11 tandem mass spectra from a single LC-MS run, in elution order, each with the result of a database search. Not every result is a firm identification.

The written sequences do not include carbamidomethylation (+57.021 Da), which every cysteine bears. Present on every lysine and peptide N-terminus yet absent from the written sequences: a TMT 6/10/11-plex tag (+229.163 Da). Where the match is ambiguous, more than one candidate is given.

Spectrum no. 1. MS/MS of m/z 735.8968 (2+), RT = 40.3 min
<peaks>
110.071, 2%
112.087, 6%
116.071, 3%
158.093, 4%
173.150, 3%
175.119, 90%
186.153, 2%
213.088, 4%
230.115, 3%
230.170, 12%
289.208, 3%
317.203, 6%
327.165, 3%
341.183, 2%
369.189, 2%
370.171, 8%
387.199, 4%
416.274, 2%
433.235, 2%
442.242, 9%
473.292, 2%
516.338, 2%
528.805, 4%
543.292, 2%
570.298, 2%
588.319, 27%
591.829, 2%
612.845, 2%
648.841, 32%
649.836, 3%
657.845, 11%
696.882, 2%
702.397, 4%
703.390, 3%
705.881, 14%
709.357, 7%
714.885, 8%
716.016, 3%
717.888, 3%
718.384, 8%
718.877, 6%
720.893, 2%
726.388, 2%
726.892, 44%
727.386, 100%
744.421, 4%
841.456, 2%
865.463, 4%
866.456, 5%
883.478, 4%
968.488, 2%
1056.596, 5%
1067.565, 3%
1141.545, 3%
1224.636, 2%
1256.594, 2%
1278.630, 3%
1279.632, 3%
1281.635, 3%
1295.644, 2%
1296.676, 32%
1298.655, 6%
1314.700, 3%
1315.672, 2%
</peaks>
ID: SVGDRPSGVPDR (confidence 0.99)
Mods: only the fixed ones | Elemental formula: C58[13C]4H104N19[15N]O21 | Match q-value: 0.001
What each peak is: R-NH3 immonium at 112.09; y1-NH3 at 158.09; y1 at 175.12; internal PD at 213.09; cleaved tag at 230.17; a1 at 289.21; b1 at 317.20; internal PSGV at 341.18; y3-H2O at 369.19; y3-NH3 at 370.17; y3 at 387.20; b2 at 416.27; y8-H2O++ at 433.24; y8++ at 442.24; b3 at 473.29; y5 at 543.29; b4 at 588.32; b11++ at 648.84; y7-H2O at 709.36; p-H2O++ at 726.89; b5 at 744.42; y8-H2O at 865.46; y8-NH3 at 866.46; y8 at 883.48; b9-NH3 at 1067.57; b11 at 1296.68

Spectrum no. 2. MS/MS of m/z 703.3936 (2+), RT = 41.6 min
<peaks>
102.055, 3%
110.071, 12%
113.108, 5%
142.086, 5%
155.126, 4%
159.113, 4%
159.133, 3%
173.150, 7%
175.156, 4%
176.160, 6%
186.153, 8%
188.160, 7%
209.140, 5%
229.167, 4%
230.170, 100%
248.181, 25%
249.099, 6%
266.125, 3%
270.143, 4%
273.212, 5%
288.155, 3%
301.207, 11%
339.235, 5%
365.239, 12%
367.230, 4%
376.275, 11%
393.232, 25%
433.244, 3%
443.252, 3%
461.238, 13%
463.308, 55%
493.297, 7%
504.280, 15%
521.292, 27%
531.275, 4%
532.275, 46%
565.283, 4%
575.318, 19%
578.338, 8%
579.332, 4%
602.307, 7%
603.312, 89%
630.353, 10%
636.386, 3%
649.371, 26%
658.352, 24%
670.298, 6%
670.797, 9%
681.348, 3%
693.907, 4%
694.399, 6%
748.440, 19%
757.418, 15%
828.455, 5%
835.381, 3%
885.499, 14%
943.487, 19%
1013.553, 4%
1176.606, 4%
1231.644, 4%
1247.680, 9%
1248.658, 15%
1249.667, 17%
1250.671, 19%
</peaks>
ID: YQHVADSK (confidence 0.99)
Mods: only the fixed ones | Elemental formula: C57[13C]8H102N14[15N]2O18 | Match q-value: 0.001
What each peak is: H immonium at 110.07; cleaved tag at 230.17; a1 at 365.24; y1 at 376.28; b1 at 393.23; y6++ at 443.25; y2 at 463.31; a2 at 493.30; b2 at 521.29; y3 at 578.34; a3 at 630.35; y4 at 649.37; b3 at 658.35; y5 at 748.44; b4 at 757.42; b5 at 828.46; y6 at 885.50; b6 at 943.49; y7 at 1013.55

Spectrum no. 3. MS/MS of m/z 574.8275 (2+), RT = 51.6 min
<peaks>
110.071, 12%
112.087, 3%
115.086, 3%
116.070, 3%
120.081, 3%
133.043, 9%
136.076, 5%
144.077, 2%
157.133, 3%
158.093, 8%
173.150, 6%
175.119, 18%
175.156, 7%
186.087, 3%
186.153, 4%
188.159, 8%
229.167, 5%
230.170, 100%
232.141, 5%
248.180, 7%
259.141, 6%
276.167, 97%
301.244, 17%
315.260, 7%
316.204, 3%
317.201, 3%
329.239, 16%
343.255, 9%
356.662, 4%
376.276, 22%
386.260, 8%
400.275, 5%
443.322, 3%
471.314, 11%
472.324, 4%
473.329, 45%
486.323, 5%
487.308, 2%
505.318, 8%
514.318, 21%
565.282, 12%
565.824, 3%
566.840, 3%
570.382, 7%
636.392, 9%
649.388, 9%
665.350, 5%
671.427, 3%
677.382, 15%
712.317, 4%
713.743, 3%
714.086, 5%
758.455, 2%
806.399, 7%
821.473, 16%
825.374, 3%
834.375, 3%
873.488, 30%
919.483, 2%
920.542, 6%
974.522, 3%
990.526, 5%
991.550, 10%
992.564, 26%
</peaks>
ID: LGAVTSDTR (confidence 0.99)
Mods: only the fixed ones | Elemental formula: C45[13C]4H86N13[15N]O17 | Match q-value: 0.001 | Protein match: Alpha-1-B glycoprotein (A1BG, A0A8I3MIF9) | Residues: 174-182
What each peak is: R-NH3 immonium at 112.09; y1-NH3 at 158.09; y1 at 175.12; cleaved tag at 230.17; y2-NH3 at 259.14; y2 at 276.17; a1 at 315.26; b1 at 343.26; b2 at 400.28; a3 at 443.32; b3 at 471.31; p-H2O++ at 565.82; b4 at 570.38; b5 at 671.43; b6 at 758.46; y8 at 806.40; b7 at 873.49

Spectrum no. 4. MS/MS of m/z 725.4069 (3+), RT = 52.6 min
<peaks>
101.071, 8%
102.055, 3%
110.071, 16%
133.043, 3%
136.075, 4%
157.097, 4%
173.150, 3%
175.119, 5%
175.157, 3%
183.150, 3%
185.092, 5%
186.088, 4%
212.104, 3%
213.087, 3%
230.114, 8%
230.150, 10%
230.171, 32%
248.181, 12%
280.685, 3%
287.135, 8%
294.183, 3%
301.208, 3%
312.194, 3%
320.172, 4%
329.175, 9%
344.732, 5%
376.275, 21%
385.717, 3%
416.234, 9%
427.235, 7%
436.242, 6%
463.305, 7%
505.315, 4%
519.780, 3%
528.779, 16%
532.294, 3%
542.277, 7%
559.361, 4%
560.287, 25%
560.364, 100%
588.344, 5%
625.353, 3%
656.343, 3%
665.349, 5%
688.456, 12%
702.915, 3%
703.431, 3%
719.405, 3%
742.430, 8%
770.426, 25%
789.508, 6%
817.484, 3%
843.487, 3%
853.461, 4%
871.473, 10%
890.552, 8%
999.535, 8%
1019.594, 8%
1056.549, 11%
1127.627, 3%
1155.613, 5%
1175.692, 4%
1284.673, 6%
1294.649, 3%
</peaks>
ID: unassigned

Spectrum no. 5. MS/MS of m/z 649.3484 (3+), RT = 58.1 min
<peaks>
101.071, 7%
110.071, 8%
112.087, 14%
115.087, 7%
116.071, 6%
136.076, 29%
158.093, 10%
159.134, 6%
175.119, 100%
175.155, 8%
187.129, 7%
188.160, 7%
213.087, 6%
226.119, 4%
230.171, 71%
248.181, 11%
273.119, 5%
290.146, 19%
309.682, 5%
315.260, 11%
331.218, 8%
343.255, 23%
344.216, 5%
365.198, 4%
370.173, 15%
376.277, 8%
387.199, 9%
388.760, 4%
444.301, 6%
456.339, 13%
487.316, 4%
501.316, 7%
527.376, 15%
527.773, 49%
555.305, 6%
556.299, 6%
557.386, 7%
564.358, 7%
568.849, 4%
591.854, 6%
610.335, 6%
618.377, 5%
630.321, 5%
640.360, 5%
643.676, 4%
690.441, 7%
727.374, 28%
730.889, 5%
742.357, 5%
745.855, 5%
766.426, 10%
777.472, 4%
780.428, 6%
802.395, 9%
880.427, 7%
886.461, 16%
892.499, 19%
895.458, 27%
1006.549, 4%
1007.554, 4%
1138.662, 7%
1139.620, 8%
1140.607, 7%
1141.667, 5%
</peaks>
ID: LLAYSDGNRPSGVPDR (confidence 0.75)
What each peak is: R-NH3 immonium at 112.09; Y immonium at 136.08; y1-NH3 at 158.09; y1 at 175.12; internal PD at 213.09; cleaved tag at 230.17; y2-NH3 at 273.12; y2 at 290.15; a1 at 315.26; b1 at 343.26; y3-NH3 at 370.17; y3 at 387.20; b2 at 456.34; b3 at 527.38; y10++ at 527.77; b9++ at 610.34; y6 at 630.32; p-NH3+++ at 643.68; b4 at 690.44; y7 at 727.37; b12++ at 730.89; y14++ at 745.86; b5 at 777.47; b13++ at 780.43; y15++ at 802.40; b15++ at 886.46; b6 at 892.50

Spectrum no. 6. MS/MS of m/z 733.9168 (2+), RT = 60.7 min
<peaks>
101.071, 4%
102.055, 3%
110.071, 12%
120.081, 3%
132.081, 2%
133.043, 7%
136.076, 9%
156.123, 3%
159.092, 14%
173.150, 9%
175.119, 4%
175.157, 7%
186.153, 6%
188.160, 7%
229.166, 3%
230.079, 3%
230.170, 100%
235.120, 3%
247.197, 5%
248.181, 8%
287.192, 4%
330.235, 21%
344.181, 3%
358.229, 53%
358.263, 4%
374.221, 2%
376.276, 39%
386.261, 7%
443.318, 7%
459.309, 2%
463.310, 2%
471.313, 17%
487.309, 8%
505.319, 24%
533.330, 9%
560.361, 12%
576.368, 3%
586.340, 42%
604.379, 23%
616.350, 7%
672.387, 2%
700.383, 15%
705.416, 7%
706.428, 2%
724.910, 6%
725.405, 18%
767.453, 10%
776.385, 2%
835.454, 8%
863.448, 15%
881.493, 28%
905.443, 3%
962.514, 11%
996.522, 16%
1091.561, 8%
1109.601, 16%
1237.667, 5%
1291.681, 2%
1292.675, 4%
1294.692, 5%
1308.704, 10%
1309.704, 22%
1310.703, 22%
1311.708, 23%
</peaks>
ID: QIN[+0.9840]NYVEK (confidence 0.99)
Mods: deamidation on N3 | Elemental formula: C60[13C]8H109N13[15N]2O20 | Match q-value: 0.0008
What each peak is: Q immonium at 101.07; E immonium at 102.06; Y immonium at 136.08; internal N[+0.9840]N at 230.08; cleaved tag at 230.17; a1 at 330.24; b1 at 358.23; y1-H2O at 358.26; y1 at 376.28; a2 at 443.32; b2 at 471.31; y2-H2O at 487.31; y2 at 505.32; b3 at 586.34; a4 at 672.39; b4 at 700.38; p-H2O++ at 724.91; p-NH3++ at 725.41; y4 at 767.45; a5 at 835.45; b5 at 863.45; y5 at 881.49; b6 at 962.51; y6 at 996.52; b7 at 1091.56; y7 at 1109.60

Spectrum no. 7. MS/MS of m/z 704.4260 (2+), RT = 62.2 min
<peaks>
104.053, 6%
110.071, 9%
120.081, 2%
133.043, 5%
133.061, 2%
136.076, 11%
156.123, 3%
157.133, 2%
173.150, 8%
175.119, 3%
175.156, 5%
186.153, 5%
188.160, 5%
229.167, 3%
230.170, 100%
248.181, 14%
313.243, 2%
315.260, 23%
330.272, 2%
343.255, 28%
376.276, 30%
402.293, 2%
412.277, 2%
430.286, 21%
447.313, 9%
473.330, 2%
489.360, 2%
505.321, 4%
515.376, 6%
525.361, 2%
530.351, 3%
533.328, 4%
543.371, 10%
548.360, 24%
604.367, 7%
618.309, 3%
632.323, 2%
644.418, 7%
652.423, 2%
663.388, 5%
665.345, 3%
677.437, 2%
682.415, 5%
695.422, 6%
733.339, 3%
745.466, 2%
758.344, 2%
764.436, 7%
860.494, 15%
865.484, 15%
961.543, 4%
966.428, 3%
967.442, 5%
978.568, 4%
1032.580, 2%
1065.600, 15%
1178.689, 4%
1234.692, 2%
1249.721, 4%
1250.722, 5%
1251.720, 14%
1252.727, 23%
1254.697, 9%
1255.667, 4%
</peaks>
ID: ISITTDTAK (confidence 0.75)
What each peak is: cleaved tag at 230.17; a1 at 315.26; b1 at 343.26; y1 at 376.28; a2 at 402.29; b2-H2O at 412.28; b2 at 430.29; y2 at 447.31; a3 at 515.38; b3-H2O at 525.36; y3-H2O at 530.35; b3 at 543.37; y3 at 548.36; b4 at 644.42; y4 at 663.39; p-H2O++ at 695.42; b5 at 745.47; y5 at 764.44; b6 at 860.49; y6 at 865.48; b7 at 961.54; y7 at 978.57; b8 at 1032.58; y8 at 1065.60

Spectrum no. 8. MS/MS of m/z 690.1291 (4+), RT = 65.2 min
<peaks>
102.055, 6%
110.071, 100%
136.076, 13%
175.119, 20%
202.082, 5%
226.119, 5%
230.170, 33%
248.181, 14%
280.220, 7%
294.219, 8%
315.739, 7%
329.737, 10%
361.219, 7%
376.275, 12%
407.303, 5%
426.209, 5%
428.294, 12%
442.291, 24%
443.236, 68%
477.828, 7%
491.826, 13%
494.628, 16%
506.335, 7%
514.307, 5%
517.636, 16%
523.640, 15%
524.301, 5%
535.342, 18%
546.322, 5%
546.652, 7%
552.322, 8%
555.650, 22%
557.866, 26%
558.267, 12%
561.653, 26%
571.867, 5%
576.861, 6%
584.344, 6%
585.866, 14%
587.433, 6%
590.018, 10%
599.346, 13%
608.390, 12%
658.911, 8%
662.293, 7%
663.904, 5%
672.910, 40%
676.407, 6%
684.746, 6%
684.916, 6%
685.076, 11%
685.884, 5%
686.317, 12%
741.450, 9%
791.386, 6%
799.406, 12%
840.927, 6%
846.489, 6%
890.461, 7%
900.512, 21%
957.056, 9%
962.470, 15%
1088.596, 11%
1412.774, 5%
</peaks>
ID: KLISVDTEHSNIYLQN[+0.9840]GPNR (confidence 0.99)
Mods: deamidation on N16 | Elemental formula: C115[13C]8H199N31[15N]2O38 | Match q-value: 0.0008
What each peak is: E immonium at 102.06; H immonium at 110.07; Y immonium at 136.08; y1 at 175.12; internal SN at 202.08; cleaved tag at 230.17; b1++ at 294.22; b3++ at 407.30; y4-NH3 at 426.21; y4 at 443.24; b9+++ at 494.63; b10+++ at 523.64; b6++ at 557.87; y5 at 558.27; b11+++ at 561.65; b1 at 587.43; b12+++ at 599.35; b7++ at 608.39; b8-H2O++ at 663.90; b8++ at 672.91; y6 at 686.32; y7 at 799.41; y8 at 962.47

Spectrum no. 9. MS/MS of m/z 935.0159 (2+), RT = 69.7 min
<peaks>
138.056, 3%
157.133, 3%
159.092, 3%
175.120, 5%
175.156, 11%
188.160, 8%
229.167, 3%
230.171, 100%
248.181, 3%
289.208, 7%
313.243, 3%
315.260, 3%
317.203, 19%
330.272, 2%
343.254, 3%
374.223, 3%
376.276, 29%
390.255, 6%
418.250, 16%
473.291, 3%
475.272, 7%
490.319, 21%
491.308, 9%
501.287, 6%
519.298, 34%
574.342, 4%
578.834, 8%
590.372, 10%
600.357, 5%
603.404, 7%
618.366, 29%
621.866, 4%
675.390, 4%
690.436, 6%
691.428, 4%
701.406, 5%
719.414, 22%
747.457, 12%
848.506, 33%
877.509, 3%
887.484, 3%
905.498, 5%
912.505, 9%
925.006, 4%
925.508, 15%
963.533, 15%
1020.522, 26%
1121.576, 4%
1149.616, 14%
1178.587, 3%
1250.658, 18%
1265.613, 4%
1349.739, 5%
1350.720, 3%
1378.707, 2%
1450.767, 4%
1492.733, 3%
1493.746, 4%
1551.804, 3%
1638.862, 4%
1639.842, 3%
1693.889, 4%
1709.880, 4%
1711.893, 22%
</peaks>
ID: STTVTWDTGSLNK via the M+1 peak (confidence 0.99)
Mods: only the fixed ones | Elemental formula: C76[13C]8H136N18[15N]2O27 | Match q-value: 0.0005
What each peak is: W immonium at 159.09; cleaved tag at 230.17; a1 at 289.21; b1 at 317.20; y1 at 376.28; a2 at 390.26; b2 at 418.25; y2-NH3 at 473.29; y2 at 490.32; a3 at 491.31; b3-H2O at 501.29; b3 at 519.30; a4 at 590.37; b4-H2O at 600.36; y3 at 603.40; b4 at 618.37; y4 at 690.44; b5-H2O at 701.41; b5 at 719.41; y5 at 747.46; y6 at 848.51; b6-H2O at 887.48; b6 at 905.50; p-H2O++ at 925.51; y7 at 963.53; b7 at 1020.52; b8 at 1121.58; y8 at 1149.62; b9 at 1178.59; y9 at 1250.66; b10 at 1265.61; y10 at 1349.74; a11 at 1350.72; b11 at 1378.71; y11 at 1450.77

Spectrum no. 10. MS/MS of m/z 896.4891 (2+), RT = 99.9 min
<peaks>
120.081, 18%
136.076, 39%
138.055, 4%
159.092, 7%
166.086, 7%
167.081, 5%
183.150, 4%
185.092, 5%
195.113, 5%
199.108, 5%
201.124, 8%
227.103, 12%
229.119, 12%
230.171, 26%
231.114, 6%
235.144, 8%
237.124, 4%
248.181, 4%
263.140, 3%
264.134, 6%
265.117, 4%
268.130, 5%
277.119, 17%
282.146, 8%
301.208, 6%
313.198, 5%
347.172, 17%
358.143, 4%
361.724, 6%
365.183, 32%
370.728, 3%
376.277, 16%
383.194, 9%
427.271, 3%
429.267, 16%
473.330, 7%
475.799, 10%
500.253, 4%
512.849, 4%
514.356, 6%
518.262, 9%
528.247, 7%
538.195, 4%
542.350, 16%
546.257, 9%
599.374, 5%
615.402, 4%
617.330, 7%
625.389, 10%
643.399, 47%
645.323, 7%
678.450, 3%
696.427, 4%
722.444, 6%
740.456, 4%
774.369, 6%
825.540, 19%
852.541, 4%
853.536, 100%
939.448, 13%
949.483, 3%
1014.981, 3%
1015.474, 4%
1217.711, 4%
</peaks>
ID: AQLTPLPPSTYVEF (confidence 0.99)
Mods: only the fixed ones | Elemental formula: C82[13C]4H131N16[15N]O24 | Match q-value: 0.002 | Protein match: Alpha-2-HS-glycoprotein (AHSG, A0A8C0P2U0) | Residues: 188-201
What each peak is: F immonium at 120.08; Y immonium at 136.08; y1 at 166.09; internal PS-H2O at 167.08; internal PS at 185.09; internal PP at 195.11; internal TP at 199.11; internal VE-CO at 201.12; internal VE at 229.12; cleaved tag at 230.17; internal YV-CO at 235.14; internal TY-CO at 237.12; internal YV at 263.14; internal PPS-H2O at 264.13; internal TY at 265.12; y2-H2O at 277.12; internal PPS at 282.15; b1 at 301.21; internal PPST at 383.19; b2 at 429.27; a3 at 514.36; b3 at 542.35; internal PPSTY at 546.26; a4 at 615.40; b4-H2O at 625.39; b4 at 643.40; internal PPSTYV at 645.32; b5-H2O at 722.44; b5 at 740.46; a6 at 825.54; b6 at 853.54; y8 at 939.45; b10-H2O at 1217.71

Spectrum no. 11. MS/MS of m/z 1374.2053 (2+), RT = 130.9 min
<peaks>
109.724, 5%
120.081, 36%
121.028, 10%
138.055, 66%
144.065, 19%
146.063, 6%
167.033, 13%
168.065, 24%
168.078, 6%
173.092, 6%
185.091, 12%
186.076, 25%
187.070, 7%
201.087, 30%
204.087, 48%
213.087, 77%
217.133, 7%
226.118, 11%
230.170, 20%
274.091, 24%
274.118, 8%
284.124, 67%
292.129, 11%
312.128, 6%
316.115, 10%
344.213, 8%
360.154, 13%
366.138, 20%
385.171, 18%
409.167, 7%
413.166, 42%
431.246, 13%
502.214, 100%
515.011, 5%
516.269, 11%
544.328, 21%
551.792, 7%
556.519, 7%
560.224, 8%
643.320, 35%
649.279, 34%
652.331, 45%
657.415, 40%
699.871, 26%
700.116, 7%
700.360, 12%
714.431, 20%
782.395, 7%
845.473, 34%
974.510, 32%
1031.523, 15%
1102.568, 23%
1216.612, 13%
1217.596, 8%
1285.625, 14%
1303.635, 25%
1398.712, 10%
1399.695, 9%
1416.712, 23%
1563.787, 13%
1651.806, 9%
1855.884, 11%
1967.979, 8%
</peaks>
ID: NSLLGMEGANSIFSGFLLFP[+15.9949]DAEA via the M+2 peak (confidence 0.70)
What each peak is: F immonium at 120.08; y2-H2O at 201.09; cleaved tag at 230.17; internal FSG-H2O at 274.12; internal FSG at 292.13; b1 at 344.21; b2 at 431.25; b3 at 544.33; b4 at 657.42; b5 at 714.43; b6 at 845.47; b7 at 974.51; b8 at 1031.52; b9 at 1102.57; b10 at 1216.61; b11-H2O at 1285.63; b11 at 1303.64; b12-H2O at 1398.71; b12-NH3 at 1399.70; b12 at 1416.71; b13 at 1563.79; b17 at 1967.98

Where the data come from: organism=Canis lupus. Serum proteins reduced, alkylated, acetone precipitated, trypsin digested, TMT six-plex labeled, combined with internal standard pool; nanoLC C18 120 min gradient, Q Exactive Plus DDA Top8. Recorded for this sample: material: serum. Protease used: trypsin.